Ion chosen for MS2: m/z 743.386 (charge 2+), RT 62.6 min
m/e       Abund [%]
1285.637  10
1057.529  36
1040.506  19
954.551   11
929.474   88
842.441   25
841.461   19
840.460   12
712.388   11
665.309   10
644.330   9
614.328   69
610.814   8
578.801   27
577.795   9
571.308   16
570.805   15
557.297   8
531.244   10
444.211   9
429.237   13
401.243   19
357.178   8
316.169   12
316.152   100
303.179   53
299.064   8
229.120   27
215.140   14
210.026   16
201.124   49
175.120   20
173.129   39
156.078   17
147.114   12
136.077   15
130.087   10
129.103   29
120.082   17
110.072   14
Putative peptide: SIDIQSVEPVDQR
P(correct): 99%
Modified residues: none
Monoisotopic mass: 1484.7471 Da
Intensity explained: 66%
Residues whose order the peaks leave open: S1-I2, V7-E8, P9-D11
Fragment ions: 173.13: a2; 175.12: y1; 201.12: b2; 229.12: int(ID); 303.18: y2; 316.15: b3; 357.18: int(DIQ); 401.24: a4; 429.24: b4; 444.21: int(DIQS); 557.30: b5; 614.33: y5; 644.33: b6; 842.44: y7; 929.47: y8; 1040.51: y9-NH3; 1057.53: y9; 1285.64: y11

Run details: Enzymatic digestion was performed using trypsin. Fragment spectra were generated by HCD and measured on Q Exactive.